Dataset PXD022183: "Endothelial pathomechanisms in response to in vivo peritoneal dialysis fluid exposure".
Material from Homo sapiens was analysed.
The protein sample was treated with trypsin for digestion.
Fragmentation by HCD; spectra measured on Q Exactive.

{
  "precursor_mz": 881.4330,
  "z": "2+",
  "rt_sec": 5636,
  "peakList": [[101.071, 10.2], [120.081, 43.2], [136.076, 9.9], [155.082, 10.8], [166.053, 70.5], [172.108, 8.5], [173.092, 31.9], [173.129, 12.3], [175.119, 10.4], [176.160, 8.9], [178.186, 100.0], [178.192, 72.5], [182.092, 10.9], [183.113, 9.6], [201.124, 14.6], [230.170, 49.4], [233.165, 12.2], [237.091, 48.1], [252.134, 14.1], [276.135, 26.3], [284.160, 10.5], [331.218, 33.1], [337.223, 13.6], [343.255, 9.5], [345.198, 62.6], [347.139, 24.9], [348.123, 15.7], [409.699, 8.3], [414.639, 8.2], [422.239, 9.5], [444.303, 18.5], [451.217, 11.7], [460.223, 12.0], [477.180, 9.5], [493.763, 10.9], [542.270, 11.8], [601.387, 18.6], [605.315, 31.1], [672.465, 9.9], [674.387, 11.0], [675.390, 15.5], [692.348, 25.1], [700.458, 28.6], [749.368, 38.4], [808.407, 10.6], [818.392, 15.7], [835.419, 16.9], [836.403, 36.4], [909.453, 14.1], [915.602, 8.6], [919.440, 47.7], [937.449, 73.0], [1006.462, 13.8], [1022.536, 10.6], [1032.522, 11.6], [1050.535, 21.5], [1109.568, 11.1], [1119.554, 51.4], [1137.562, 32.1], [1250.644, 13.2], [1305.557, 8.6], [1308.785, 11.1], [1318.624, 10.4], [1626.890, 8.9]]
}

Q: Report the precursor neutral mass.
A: (m/z − 1.00728) × 2 = 1760.851 Da.

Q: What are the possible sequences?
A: (tmt)-DPYSGSTISLFQAM(ox)
Match confidence: very strong

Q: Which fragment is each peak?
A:
937.449 → b7
166.053 → y1
345.198 → b1
1119.554 → b9-H2O
230.170 → intact tag
237.091 → y2
919.440 → b7-H2O
120.081 → immonium F
749.368 → b5
836.403 → b6
1137.562 → b9
173.092 → y2-CH4SO
605.315 → b3
276.135 → int(FQ)
692.348 → b4
347.139 → y3-H2O
1050.535 → b8
348.123 → y3-NH3
818.392 → b6-H2O
201.124 → int(IS)
909.453 → a7
1250.644 → b10
173.129 → int(IS-CO)
1032.522 → b8-H2O
1109.568 → a9
808.407 → a6
1022.536 → a8
101.071 → immonium Q
136.076 → immonium Y
183.113 → int(IS-H2O)

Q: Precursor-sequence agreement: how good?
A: The computed m/z is 881.4320; the error is therefore +1.2 ppm.

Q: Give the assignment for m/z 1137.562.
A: Identity of m/z 1137.562: b9 - the first 9 residues (DPYSGSTIS), charge 1+.